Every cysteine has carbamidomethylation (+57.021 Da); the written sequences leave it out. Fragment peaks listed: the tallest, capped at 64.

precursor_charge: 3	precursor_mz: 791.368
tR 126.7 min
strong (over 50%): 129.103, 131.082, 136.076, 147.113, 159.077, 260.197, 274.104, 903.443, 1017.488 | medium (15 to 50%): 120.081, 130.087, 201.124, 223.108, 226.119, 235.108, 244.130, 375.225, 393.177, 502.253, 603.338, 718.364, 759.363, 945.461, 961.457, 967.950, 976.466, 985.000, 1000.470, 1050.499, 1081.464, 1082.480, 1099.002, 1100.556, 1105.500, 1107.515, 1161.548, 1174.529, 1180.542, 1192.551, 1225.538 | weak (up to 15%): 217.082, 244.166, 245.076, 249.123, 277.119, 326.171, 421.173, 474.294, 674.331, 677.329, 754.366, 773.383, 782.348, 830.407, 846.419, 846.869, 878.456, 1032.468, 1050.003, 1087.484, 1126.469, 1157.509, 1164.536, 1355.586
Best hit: SADFPRVGMGSSYNGQDEVDIK
Confidence: confident, 99%
Lower-ranked matches: none found
Modifications: none
Molecular formula: C100H154N28O37S
Calculated mass: 2371.0750 Da
From protein: Alpha-ketoglutarate-dependent dioxygenase FTO (FTO, Q9C0B1)
Taxon: Homo sapiens
Fragment assignments: 120.08 is immonium F, 129.10 is y1-H2O, 130.09 is y1-NH3, 131.08 is a2, 136.08 is immonium Y, 147.11 is y1, 159.08 is b2, 217.08 is int. DE-CO, 245.08 is int. DE, 260.20 is y2, 274.10 is b3, 375.23 is y3, 393.18 is a4, 421.17 is b4, 474.29 is y4, 603.34 is y5, 674.33 is b6, 718.36 is y6, 846.42 is y7, 903.44 is y8, 961.46 is b9, 967.95 is y18-NH3 2+, 976.47 is y18 2+, 1000.47 is b10-H2O, 1017.49 is y9, 1050.00 is y19 2+, 1050.50 is y19 2+ isotope, 1099.00 is y20-NH3 2+, 1105.50 is b11, 1107.52 is y20 2+, 1174.53 is b12-H2O, 1180.54 is y10, 1192.55 is b12

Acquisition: This sample is of Homo sapiens origin. The sample: material: colorectal tissue, microdissected cells (FFPE); clinical group: adenoma. Spectra were acquired by HCD fragmentation.